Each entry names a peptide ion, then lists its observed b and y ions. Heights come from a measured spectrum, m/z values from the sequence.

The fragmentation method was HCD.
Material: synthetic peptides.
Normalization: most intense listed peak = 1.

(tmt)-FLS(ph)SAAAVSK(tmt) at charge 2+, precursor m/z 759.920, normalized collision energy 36
376.276 <0.440> [y_1] / 377.239 <1.000> [b_1] / 463.308 <0.810> [y_2] / 490.323 <0.380> [b_2] /
562.376 <0.370> [y_3] / 633.413 <0.320> [y_4] / 704.450 <0.270> [y_5] / 775.488 <0.110> [y_6] /
815.390 <0.020> [b_5] / 862.520 <0.140> [y_7]

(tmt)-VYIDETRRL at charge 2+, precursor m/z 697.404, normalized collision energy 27
288.203 <0.040> [y_2] / 329.239 <0.050> [b_1] / 492.302 <0.020> [b_2] / 545.352 <0.040> [y_4] /
553.806 <0.020> [b_7^2] / 631.856 <1.000> [b_8^2] / 674.394 <0.180> [y_5] / 720.413 <0.210> [b_4] /
789.421 <0.010> [y_6] / 849.456 <0.040> [b_5] / 1065.569 <0.010> [y_8] / 1106.604 <0.010> [b_7]

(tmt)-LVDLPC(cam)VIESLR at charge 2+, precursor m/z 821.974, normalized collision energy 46
175.119 <0.430> [y_1] / 288.203 <0.070> [y_2] / 343.254 <0.440> [b_1] / 375.235 <0.230> [y_3] /
442.323 <0.160> [b_2] / 504.278 <0.050> [y_4] / 557.350 <1.000> [b_3] / 617.362 <0.040> [y_5] /
670.434 <0.470> [b_4] / 716.430 <0.040> [y_6] / 767.486 <0.020> [b_5] / 876.461 <0.030> [y_7] /
927.517 <0.130> [b_6] / 973.514 <0.120> [y_8] / 1026.586 <0.030> [b_7] / 1086.598 <0.230> [y_9] /
1201.625 <0.040> [y_10] / 1300.693 <0.020> [y_11]

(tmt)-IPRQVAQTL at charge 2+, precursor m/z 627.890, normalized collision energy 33
132.102 <0.080> [y_1] / 233.150 <0.350> [y_2] / 343.254 <1.000> [b_1] / 361.208 <0.060> [y_3] /
362.737 <0.090> [b_4^2] / 412.271 <0.100> [b_5^2] / 432.245 <0.010> [y_4] / 447.790 <0.140> [b_6^2] /
511.819 <0.700> [b_7^2] / 562.343 <0.730> [b_8^2] / 596.408 <0.060> [b_3] / 659.372 <0.010> [y_6] /
724.467 <0.010> [b_4] / 815.473 <0.020> [y_7] / 823.535 <0.040> [b_5] / 894.572 <0.080> [b_6] /
912.526 <0.880> [y_8] / 1022.631 <0.120> [b_7] / 1123.678 <0.010> [b_8]

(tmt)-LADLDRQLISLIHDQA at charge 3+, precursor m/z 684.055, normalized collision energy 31
218.114 <0.101> [y_2] / 333.140 <0.101> [y_3] / 343.254 <0.045> [b_1] / 414.291 <0.011> [b_2] /
457.269 <0.101> [b_6^2] / 470.199 <0.416> [y_4] / 521.298 <0.034> [b_7^2] / 529.318 <0.281> [b_3] /
569.317 <0.011> [y_10^2] / 577.840 <0.090> [b_8^2] / 583.283 <0.045> [y_5] / 634.382 <0.180> [b_9^2] /
642.402 <0.022> [b_4] / 647.367 <0.079> [y_11^2] / 677.898 <0.393> [b_10^2] / 696.367 <0.011> [y_6] /
734.440 <0.809> [b_11^2] / 757.429 <0.112> [b_5] / 761.423 <0.101> [y_13^2] / 783.400 <0.056> [y_7] /
790.982 <1.000> [b_12^2] / 859.512 <0.135> [b_13^2] / 896.484 <0.022> [y_8] / 917.025 <0.169> [b_14^2] /
1137.626 <0.011> [y_10] / 1467.873 <0.011> [b_11] / 1580.957 <0.022> [b_12]

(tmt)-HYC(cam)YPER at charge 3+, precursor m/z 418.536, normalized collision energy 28
175.119 <0.190> [y_1] / 184.118 <0.080> [b_1^2] / 201.111 <0.100> [y_3^2] / 265.650 <0.060> [b_2^2] /
282.642 <0.030> [y_4^2] / 304.162 <0.050> [y_2] / 345.665 <0.480> [b_3^2] / 362.658 <0.040> [y_5^2] /
367.229 <0.620> [b_1] / 401.214 <1.000> [y_3] / 427.197 <0.050> [b_4^2] / 444.189 <0.060> [y_6^2] /
530.292 <0.220> [b_2] / 564.278 <0.450> [y_4] / 690.323 <0.160> [b_3] / 724.308 <0.210> [y_5] /
853.386 <0.040> [b_4] / 887.372 <0.020> [y_6]

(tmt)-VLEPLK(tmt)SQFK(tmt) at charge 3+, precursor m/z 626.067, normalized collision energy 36
329.239 <0.533> [b_1] / 376.276 <0.200> [y_1] / 442.323 <0.267> [b_2] / 523.344 <0.200> [y_2] /
548.350 <0.133> [y_5^2] / 569.884 <0.200> [b_6^2] / 571.365 <0.600> [b_3] / 613.400 <0.067> [b_7^2] /
651.403 <0.067> [y_3] / 653.418 <1.000> [y_7^2] / 677.429 <0.133> [b_8^2] / 717.940 <0.200> [y_8^2] /
738.435 <0.267> [y_4] / 774.482 <0.467> [y_9^2] / 1305.829 <0.067> [y_7]

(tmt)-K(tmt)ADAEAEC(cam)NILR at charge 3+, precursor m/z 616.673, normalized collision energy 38
175.119 <0.490> [y_1] / 288.203 <0.070> [y_2] / 294.218 <0.080> [b_1^2] / 329.736 <0.050> [b_2^2] /
387.250 <1.000> [b_3^2] / 401.287 <0.060> [y_3] / 422.768 <0.090> [b_4^2] / 487.290 <0.370> [b_5^2] /
515.330 <0.070> [y_4] / 522.808 <0.270> [b_6^2] / 587.329 <0.390> [b_7^2] / 587.428 <0.020> [b_1] /
667.345 <0.220> [b_8^2] / 675.361 <0.160> [y_5] / 724.366 <0.260> [b_9^2] / 773.492 <0.040> [b_3] /
780.908 <0.030> [b_10^2] / 804.403 <0.060> [y_6] / 837.450 <0.060> [b_11^2] / 875.440 <0.160> [y_7] /
973.572 <0.020> [b_5] / 1004.483 <0.050> [y_8] / 1044.609 <0.020> [b_6] / 1075.520 <0.230> [y_9] /
1173.652 <0.030> [b_7] / 1190.547 <0.040> [y_10] / 1261.584 <0.060> [y_11] / 1447.725 <0.010> [b_9]

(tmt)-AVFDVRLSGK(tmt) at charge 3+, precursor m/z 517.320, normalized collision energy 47
301.207 <1.000> [b_1] / 376.276 <0.180> [y_1] / 395.261 <0.070> [y_5^2] / 400.276 <0.670> [b_2] /
433.297 <0.340> [y_2] / 444.795 <0.930> [y_6^2] / 459.274 <0.040> [b_6^2] / 502.309 <0.040> [y_7^2] /
520.329 <0.550> [y_3] / 547.344 <0.230> [b_3] / 575.843 <0.010> [y_8^2] / 625.377 <0.010> [y_9^2] /
633.413 <0.300> [y_4] / 662.371 <0.770> [b_4] / 761.440 <0.050> [b_5]

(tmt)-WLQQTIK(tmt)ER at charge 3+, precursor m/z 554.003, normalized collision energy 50
175.119 <0.750> [y_1] / 304.162 <0.090> [y_2] / 416.250 <1.000> [b_1] / 529.334 <0.590> [b_2] /
566.338 <0.030> [y_7^2] / 622.880 <0.020> [y_8^2] / 657.392 <0.360> [b_3] / 661.419 <0.060> [y_3] /
774.503 <0.030> [y_4] / 785.451 <0.140> [b_4] / 875.551 <0.100> [y_5] / 886.498 <0.070> [b_5] /
1003.610 <0.060> [y_6] / 1131.668 <0.060> [y_7] / 1244.752 <0.050> [y_8]

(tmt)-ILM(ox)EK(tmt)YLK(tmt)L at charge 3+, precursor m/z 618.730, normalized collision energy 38
343.254 <1.000> [b_1] / 456.338 <0.424> [b_2] / 489.360 <0.394> [y_2] / 545.341 <0.151> [b_5^2] /
561.886 <0.515> [y_5^2] / 602.444 <0.273> [y_3] / 603.374 <0.030> [b_3] / 626.407 <0.273> [y_6^2] /
683.414 <0.121> [b_7^2] / 699.925 <0.091> [y_7^2] / 732.416 <0.061> [b_4] / 756.467 <0.212> [y_8^2] /
765.507 <0.242> [y_4]

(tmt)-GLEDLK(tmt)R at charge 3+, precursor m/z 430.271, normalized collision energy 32
175.119 <0.310> [y_1] / 266.692 <0.020> [y_2^2] / 287.192 <0.020> [b_1] / 323.234 <1.000> [y_3^2] /
380.748 <0.160> [y_4^2] / 400.276 <0.110> [b_2] / 445.269 <0.010> [y_5^2] / 501.811 <0.020> [y_6^2] /
529.318 <0.140> [b_3] / 557.847 <0.290> [b_6^2] / 644.345 <0.600> [b_4] / 645.461 <0.010> [y_3] /
757.429 <0.010> [b_5]

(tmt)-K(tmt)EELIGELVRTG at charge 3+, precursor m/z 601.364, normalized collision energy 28
177.087 <0.160> [y_2] / 294.218 <0.160> [b_1^2] / 333.188 <0.060> [y_3] / 358.739 <0.480> [b_2^2] /
423.260 <0.670> [b_3^2] / 432.257 <0.080> [y_4] / 479.290 <0.070> [y_9^2] / 479.802 <0.740> [b_4^2] /
536.344 <0.900> [b_5^2] / 545.341 <0.410> [y_5] / 564.855 <0.230> [b_6^2] / 629.376 <1.000> [b_7^2] /
685.918 <0.570> [b_8^2] / 731.405 <0.550> [y_7] / 735.453 <0.280> [b_9^2] / 844.489 <0.280> [y_8] /
845.513 <0.110> [b_3] / 957.573 <0.190> [y_9] / 958.597 <0.110> [b_4] / 1086.615 <0.090> [y_10]